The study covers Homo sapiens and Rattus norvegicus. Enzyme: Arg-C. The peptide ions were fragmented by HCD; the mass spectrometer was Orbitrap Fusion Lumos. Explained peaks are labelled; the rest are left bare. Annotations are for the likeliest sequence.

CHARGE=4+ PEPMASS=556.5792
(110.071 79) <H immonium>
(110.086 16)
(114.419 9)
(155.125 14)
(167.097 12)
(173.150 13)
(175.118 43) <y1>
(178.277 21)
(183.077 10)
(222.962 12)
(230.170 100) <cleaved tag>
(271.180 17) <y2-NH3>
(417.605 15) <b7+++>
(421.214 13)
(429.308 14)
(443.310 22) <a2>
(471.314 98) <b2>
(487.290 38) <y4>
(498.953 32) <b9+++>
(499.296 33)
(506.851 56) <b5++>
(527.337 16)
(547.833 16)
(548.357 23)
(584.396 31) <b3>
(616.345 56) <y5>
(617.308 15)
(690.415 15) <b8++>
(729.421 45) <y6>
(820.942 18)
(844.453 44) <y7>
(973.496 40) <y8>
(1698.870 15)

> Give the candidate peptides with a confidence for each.
[Acetyl]-AK[TMT6plex]IAK[TMT6plex]THEDIEAQIR - secure